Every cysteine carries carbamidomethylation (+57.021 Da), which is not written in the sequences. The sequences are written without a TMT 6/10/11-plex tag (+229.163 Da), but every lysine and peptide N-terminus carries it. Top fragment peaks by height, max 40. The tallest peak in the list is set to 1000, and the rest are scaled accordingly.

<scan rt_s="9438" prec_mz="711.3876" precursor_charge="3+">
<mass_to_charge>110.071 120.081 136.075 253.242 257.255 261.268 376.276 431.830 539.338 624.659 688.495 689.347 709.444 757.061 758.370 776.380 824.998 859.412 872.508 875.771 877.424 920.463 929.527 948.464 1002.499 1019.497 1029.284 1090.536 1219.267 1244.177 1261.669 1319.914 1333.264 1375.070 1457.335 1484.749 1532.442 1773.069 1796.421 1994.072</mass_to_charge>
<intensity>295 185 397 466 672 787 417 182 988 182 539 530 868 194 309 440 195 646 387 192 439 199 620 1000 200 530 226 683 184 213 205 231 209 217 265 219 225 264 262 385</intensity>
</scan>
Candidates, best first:
#1 VMNDSTAAALGYGIYK (99%)
Modified residues: only the fixed ones
Mass error: +1.0 ppm
Share of listed intensity explained: 54%
Backbone bonds with an ion: 11 of 15
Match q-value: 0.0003
Neutral mass: 2131.141 Da
Ion assignments:
imm(Y): 136.075
y1: 376.276
y2: 539.338
b4: 689.347
y4: 709.444
b5-H2O: 758.370
b5: 776.380
b6-H2O: 859.412
y5: 872.508
b6: 877.424
a7: 920.463
y6: 929.527
b7: 948.464
b8: 1019.497
b9: 1090.536

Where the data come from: Species: Mytilus galloprovincialis. Cleaved with trypsin. The experiment used LTQ Orbitrap Elite as its mass spectrometer.